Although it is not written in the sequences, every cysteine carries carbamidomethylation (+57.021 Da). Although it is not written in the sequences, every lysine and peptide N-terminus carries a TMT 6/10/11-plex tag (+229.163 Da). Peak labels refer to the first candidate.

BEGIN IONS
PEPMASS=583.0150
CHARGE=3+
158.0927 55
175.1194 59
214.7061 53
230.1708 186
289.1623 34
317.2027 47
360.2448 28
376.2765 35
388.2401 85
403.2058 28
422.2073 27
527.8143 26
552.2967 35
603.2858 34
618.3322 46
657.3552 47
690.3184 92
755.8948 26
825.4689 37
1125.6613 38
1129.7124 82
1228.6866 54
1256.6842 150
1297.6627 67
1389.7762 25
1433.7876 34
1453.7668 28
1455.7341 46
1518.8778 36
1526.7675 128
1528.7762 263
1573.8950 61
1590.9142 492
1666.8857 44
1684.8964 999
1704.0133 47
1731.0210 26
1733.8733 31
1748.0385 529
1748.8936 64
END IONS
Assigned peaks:
y1: 376.2765
y6: 1129.7124
b4: 618.3322
intact tag: 230.1708
Matches:
  TEGTPNQGKK (possible)
  STQLKTNRGQR (unlikely)
Another sequence also explains some of the peaks.
Measured neutral mass: 1746.023 Da

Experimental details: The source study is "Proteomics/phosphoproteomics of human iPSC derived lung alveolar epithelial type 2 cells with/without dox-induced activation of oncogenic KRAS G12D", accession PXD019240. This one is from Homo sapiens. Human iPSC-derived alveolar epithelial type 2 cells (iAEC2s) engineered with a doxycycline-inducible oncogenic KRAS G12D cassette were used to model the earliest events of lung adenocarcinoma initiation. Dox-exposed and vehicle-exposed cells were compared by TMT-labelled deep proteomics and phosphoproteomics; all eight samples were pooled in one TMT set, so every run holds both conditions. Sample details: strain: iPSC line with NKX2-1 GFP and SFTPC tdTomato reporters; material: iPSC-derived alveolar epithelial type 2 cells; genotype: doxycycline-inducible KRAS G12D in AAVS1; extract: whole proteome; tmt mix: doxycycline vs vehicle. Cleavage enzyme: trypsin. MS/MS acquired on Q Exactive HF-X. Multiply charged fragments may be listed at their singly charged m/z, since the data were charge-deconvoluted.